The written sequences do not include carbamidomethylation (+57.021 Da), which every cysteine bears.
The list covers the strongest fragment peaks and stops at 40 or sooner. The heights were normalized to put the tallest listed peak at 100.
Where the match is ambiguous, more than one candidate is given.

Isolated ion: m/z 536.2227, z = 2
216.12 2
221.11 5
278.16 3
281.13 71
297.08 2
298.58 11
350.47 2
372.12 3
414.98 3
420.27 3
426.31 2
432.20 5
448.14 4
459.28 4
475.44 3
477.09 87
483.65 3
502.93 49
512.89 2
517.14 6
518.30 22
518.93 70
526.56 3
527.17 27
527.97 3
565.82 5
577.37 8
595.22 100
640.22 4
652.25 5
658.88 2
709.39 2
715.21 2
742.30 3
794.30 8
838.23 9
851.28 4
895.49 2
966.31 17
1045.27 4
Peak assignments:
ion	m/z
y5	420.27
y6 +G	477.09
y7 +Y	640.22
y9 +PG	794.30
y10 +G	851.28
b2 +GY	221.11
b3 +G	278.16
b5 +PG	432.20
b6 +Y	595.22
b7 +G	652.25
b9 +GE	838.23
b11 +GA	966.31
y3-18	216.12
y6-18	459.28
p-18^2	527.17
Peptide call: GYGPGYGGEGAS
Probability correct: 99%
Mods: none; Molecular formula: C46H62N12O18; Monoisotopic mass: 1070.4305 Da; Precursor error: +0.3 ppm; Backbone bonds with an ion: 7 of 11; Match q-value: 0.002; Measured neutral mass: 1070.431 Da; Specificity: one end was not made by the enzyme; Order not fixed by the main ion series: G1-Y2, P4-G5, G8-E9, G10-A11

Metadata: Sample from Nephila pilipes. The sample: material: dragline silk. The peptides come from proteins digested with trypsin. The instrument in this experiment was LTQ Orbitrap. Fragments were measured at unit resolution, so match them within 0.5 m/z.